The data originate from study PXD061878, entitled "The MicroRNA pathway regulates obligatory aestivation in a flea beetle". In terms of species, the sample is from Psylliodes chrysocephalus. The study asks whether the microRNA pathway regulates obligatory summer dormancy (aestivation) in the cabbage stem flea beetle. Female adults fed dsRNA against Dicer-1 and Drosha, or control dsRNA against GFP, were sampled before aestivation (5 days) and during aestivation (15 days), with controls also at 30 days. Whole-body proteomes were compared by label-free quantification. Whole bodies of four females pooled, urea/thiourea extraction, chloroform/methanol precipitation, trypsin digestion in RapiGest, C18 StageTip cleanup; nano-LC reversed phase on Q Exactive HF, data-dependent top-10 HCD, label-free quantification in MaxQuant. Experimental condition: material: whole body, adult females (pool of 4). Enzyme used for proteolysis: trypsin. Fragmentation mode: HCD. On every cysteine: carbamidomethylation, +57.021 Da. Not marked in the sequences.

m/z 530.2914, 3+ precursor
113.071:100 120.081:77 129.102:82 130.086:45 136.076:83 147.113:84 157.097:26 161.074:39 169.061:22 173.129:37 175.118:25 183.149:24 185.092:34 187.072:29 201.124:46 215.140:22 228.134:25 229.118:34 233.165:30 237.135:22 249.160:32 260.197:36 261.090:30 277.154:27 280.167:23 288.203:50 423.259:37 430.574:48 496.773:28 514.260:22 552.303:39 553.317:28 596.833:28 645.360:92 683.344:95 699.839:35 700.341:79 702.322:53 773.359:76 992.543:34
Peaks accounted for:
m/z 147.113: y(1) +K
m/z 992.543: y(8)
m/z 496.773: y(8)(2+)
m/z 553.317: y(9)(2+) +L
m/z 596.833: y(10)(2+) +S
m/z 645.360: y(11)(2+) +P
m/z 430.574: y(11)(3+)
m/z 187.072: b(2) +EG
m/z 129.102: y(1)-18
m/z 130.086: y(1)-17
m/z 169.061: b(2)-18
m/z 120.081: imm(F)
Top hit: EGLPSLFENEVVKK (90%)
Chemical formula: C72H117N17O23; Theoretical neutral mass: 1587.8508 Da; Mass error: +1.0 ppm; Bonds covered: 6 of 13; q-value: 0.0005; Protein: NADP-dependent oxidoreductase domain-containing protein (PSYICH_LOCUS6435, A0A9P0CMC3); Neutral mass: 1587.852 Da; Order not shown by the fragments: E1-G2, F7-K13
Likely co-fragmented peptide: GMLREDAMMEYLK (3+, m/z 529.58): y(2) 260.197, y(3) 423.259, y(4) 552.303, y(5) 683.344, b(6) 702.322, b(7) 773.359